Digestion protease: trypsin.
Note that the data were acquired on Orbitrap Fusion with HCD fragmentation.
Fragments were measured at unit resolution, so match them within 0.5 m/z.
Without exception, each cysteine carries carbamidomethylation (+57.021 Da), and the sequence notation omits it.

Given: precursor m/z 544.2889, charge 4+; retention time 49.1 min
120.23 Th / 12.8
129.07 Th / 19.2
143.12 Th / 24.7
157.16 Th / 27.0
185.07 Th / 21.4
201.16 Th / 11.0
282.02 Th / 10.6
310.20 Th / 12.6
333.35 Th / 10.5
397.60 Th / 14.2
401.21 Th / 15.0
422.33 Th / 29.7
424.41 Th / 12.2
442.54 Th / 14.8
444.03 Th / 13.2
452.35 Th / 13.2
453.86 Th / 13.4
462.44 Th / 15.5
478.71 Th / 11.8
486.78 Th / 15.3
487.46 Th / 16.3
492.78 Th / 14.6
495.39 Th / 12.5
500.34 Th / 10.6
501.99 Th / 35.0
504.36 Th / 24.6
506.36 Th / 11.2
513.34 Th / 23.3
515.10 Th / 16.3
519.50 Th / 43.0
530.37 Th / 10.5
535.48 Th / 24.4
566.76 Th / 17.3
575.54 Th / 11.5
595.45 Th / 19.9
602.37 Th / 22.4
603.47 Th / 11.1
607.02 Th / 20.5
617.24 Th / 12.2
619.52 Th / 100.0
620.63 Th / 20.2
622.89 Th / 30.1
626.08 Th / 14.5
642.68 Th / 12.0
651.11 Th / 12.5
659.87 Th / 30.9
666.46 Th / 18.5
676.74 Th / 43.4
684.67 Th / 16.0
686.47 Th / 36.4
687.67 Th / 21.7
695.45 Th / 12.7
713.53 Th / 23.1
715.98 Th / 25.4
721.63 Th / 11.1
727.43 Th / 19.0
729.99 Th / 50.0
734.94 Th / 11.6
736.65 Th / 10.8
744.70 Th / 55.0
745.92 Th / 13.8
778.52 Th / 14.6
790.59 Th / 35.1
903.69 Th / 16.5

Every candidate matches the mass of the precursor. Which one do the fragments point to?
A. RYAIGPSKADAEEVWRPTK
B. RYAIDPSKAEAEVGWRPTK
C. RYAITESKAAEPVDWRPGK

Candidate B. Match counts for b and y ions: 9 for A, 20 for B and 4 for C.

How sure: very high, 99%
Ions assigned: 501.99 = b9++, 504.36 = b4, 519.50 = y14+++, 566.76 = b10++, 619.52 = b5, 620.63 = b5 M+1, 666.46 = b12++, 686.47 = y12++, 715.98 = b13++, 729.99 = y13++, 744.70 = y6 or b14++, 778.52 = y14++